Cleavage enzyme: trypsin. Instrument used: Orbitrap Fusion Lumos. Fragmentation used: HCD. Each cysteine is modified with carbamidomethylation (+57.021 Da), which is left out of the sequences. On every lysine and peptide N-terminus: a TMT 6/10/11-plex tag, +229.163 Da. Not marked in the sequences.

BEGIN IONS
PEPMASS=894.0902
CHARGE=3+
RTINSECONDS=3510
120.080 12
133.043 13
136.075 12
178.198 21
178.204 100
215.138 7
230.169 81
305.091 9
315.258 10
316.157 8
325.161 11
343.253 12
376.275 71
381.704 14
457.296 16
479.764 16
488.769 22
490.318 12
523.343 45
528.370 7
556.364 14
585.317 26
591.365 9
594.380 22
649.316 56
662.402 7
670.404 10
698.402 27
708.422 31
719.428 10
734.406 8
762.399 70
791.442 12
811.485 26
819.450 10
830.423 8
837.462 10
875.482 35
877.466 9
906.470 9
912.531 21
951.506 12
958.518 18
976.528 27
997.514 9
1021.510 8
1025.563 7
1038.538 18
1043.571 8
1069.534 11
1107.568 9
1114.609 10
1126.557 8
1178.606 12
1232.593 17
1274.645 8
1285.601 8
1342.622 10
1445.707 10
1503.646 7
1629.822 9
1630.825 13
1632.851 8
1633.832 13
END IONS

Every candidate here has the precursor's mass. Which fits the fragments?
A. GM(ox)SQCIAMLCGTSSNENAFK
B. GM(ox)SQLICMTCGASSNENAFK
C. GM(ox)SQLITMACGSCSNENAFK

Candidate C, GM(ox)SQLITMACGSCSNENAFK. The number of matched b and y ions is 8 for A, 10 for B and 15 for C.

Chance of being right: 0.99
Identified fragments: 120.080 imm. F, 133.043 imm. C(cam), 215.138 internal-IT, 230.169 intact tag, 305.091 internal-CGS, 376.275 y1, 523.343 y2, 585.317 b4-CH4SO, 594.380 y3, 649.316 b4, 698.402 b5-CH4SO, 708.422 y4, 734.406 a5, 762.399 b5, 811.485 b6-CH4SO, 819.450 y5-H2O, 837.462 y5, 875.482 b6, 912.531 b7-CH4SO, 951.506 y6, 958.518 b7-H2O, 976.528 b7, 1021.510 y7-NH3, 1038.538 y7, 1043.571 b8-CH4SO, 1107.568 b8, 1114.609 b9-CH4SO, 1178.606 b9, 1274.645 b10-CH4SO, 1285.601 y9, 1342.622 y10